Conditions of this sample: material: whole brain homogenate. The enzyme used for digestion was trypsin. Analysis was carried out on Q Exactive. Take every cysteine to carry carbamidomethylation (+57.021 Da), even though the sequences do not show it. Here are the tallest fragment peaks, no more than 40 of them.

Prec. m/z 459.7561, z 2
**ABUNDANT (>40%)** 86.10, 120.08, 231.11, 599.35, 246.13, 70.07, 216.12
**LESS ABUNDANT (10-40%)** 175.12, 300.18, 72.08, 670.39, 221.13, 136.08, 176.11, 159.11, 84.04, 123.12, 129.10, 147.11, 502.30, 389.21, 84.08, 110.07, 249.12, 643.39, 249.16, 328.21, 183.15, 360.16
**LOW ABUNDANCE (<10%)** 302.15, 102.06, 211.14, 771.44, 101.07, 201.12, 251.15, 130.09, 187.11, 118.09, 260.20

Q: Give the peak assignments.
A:
70.07	P immonium
72.08	V immonium
86.10	L/I immonium
120.08	F immonium
175.12	y1
183.15	PL-CO internal
211.14	PL internal
221.13	a2
231.11	b2-H2O
249.12	b2
300.18	y5++
302.15	b3-H2O
389.21	y3
502.30	y4
599.35	y5
670.39	y6
771.44	y7

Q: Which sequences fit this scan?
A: FTAPLVDR [high]

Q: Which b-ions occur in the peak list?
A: b2.

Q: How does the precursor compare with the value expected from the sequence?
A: That is an error of +0.6 ppm, since the calculated m/z is 459.7558.

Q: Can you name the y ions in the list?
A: y1, y3, y4, y5, y6 and y7.